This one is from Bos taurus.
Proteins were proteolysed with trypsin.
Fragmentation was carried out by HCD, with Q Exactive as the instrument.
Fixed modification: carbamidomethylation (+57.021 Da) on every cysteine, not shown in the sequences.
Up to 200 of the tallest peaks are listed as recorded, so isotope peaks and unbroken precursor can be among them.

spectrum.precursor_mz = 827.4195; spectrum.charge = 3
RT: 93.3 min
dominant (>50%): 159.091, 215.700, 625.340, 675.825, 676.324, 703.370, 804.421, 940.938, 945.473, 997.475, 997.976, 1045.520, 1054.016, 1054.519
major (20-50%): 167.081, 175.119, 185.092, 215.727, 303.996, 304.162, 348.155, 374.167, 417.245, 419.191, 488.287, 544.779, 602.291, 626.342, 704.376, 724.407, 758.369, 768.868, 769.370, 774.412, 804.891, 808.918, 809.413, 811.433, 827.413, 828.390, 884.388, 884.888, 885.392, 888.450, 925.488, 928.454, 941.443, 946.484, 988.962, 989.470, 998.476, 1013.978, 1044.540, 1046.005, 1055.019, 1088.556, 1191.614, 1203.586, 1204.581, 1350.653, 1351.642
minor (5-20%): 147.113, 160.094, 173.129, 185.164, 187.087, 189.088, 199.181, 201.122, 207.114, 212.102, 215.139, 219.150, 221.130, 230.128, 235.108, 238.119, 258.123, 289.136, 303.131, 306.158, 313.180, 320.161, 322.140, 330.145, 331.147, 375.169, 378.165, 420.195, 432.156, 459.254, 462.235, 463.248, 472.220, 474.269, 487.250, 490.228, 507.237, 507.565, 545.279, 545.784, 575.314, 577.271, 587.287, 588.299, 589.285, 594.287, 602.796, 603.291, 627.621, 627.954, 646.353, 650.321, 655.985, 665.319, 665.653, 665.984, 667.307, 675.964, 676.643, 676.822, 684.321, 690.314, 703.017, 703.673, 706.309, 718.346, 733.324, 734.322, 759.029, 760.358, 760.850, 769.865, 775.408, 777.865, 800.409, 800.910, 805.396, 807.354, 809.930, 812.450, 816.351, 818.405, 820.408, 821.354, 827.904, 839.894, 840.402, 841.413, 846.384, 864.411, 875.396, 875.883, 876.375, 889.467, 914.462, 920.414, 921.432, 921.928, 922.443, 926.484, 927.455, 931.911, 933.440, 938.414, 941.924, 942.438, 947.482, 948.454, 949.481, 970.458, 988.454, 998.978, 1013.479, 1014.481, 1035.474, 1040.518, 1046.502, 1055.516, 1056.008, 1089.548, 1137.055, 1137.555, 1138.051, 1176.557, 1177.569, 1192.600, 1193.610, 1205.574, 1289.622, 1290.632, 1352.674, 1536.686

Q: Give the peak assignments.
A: 175.119 = y1 +R, 304.162 = y2 +E, 417.245 = y3 +L, 474.269 = y4 +G, 575.314 = y5 +T, 646.353 = y6 +A, 703.370 = y7 +G, 774.412 = y8 +A, 888.450 = y9 +N, 945.473 = y10 +G, 1044.540 = y11 +V, 1191.614 = y12 +F, 808.918 = y17^2, 303.131 = b3 +SSQ, 374.167 = b4 +A, 487.250 = b5 +L, 588.299 = b6 +T, 864.411 = b8 +FE, 1176.557 = b12, 1289.622 = b13 +I, 927.455 = y10-H2O, 928.454 = y10-NH3, 800.409 = y17-NH3^2, 1045.520 = y21-NH3^2, 718.346 = b7-NH3, 459.254 = a5, 827.413 = prec^3, 378.165 = int(TFE), 375.169 = b4+i, 704.376 = y7+i, 775.408 = y8+i, 800.910 = y17-NH3^2+i, 809.413 = y17^2+i, 946.484 = y10+i, 947.482 = y10+2i, 1177.569 = b12+i, 1290.632 = b13+i

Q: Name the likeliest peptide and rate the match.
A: SSQALTFEPSAGIFVGNAGATGLER (secure, 99%)
Probable second peptide in the scan: NPDLHEDNVTEQTHHIIIPSYAAWFDYNSVHAIER (5+), giving 212.102 = b2, 577.271 = b5, 625.340 = y5, 724.407 = y6, 925.488 = y8